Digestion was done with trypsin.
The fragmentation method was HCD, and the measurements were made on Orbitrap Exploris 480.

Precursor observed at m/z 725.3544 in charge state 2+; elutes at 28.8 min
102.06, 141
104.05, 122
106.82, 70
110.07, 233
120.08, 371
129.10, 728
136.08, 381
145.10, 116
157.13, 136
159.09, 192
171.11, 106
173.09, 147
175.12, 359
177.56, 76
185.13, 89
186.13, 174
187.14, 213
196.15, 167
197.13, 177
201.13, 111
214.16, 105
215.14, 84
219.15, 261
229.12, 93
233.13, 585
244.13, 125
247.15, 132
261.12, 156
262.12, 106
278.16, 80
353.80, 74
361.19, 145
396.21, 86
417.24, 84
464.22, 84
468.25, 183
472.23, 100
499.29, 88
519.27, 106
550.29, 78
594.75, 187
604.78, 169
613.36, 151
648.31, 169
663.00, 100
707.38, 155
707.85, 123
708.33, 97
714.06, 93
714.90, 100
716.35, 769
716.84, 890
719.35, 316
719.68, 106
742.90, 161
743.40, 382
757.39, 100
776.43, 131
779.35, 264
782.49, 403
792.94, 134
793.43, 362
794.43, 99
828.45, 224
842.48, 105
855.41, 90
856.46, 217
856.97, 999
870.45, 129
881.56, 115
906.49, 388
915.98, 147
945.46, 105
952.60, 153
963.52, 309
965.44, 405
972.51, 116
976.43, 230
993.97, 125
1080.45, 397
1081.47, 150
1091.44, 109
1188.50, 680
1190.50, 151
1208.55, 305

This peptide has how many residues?
It contains 11 residues.

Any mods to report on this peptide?
No, nothing to report.

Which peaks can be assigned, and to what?
- y1, 175.12
- y4, 519.27
- y5, 648.31
- y6, 779.35
- y7, 965.44
- y8, 1080.45
- y9, 1208.55
- y9 2+, 604.78
- b4-NH3, 468.25
- a2, 214.16
- p-H2O 2+, 716.35
- p-NH3 2+, 716.84
- immonium E, 102.06
- immonium M, 104.05
- immonium W, 159.09

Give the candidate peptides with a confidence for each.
{"QLKDWMEWSAR": "very high, 99%"}

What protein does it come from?
Bacterial capsule synthesis protein PGA_cap YfkN (DEACI_0585, A0A8S0WNU7), residues 933 to 943.

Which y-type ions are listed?
y1, y4, y5, y6, y7, y8 and y9.

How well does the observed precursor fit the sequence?
Error in ppm: +4.9 (calculated m/z 725.3508).